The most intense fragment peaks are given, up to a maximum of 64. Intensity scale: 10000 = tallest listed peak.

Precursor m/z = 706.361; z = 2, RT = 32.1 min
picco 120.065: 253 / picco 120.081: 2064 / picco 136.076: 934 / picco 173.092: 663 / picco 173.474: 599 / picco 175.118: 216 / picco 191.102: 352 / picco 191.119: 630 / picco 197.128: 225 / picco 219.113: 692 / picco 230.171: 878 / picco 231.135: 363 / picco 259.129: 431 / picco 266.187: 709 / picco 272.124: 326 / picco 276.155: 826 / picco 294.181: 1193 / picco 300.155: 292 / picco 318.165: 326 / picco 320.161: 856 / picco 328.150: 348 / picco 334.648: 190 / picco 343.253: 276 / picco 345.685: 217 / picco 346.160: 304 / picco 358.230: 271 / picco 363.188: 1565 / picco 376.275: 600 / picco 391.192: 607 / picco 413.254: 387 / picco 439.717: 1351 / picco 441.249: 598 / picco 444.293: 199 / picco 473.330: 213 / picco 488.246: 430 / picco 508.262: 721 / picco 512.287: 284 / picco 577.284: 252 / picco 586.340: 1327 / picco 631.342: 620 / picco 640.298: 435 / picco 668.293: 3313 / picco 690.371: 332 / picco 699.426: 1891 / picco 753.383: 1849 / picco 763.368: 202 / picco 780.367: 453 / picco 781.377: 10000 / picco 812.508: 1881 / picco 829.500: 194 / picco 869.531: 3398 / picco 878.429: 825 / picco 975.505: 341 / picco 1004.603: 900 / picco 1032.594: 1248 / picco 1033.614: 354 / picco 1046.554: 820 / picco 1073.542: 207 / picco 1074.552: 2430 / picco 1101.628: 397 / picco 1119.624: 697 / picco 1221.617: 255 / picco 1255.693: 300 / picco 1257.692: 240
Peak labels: 120.065 y1+ | 191.102 y2+ | 631.342 y6+ | 508.262 b2+ | 668.293 b3+ | 781.377 b4+ | 878.429 b5+ | 1074.552 b7+ | 1221.617 b8+ | 173.092 y2-H2O+ | 320.161 y3-H2O+ | 763.368 b4-H2O+ | 640.298 a3+ | 753.383 a4+ | 1046.554 a7+ | 191.119 FA-CO internal | 197.128 PV internal | 219.113 FA internal | 294.181 PPV internal | 441.249 PPVF internal | 512.287 PPVFA internal | 120.081 imm F | 136.076 imm Y | 230.171 tag ion
Leading candidate: (+229.16)-YDC(+57.02)LPPVFAT [confident]
Modifications: a TMT 6/10/11-plex tag on the N-terminus and carbamidomethylation on C3 | Theoretical neutral mass: 1410.7056 Da | Matched intensity: 55% | Bonds covered: 7 of 9 | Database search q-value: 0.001 | From protein: Uncharacterized protein (CHLRE_07g321400v5, A0A2K3DJ22) | Protein positions: 1268-1277 | Measured neutral mass: 1410.707 Da | Peptide ends: one end was not made by the enzyme | Order taken from the database: Y1-D2, P6-V7

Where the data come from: Source species: Chlamydomonas reinhardtii. Sample details: material: extracellular vesicles from culture medium. For digestion, trypsin was used. Spectra were recorded on Orbitrap Fusion using HCD fragmentation.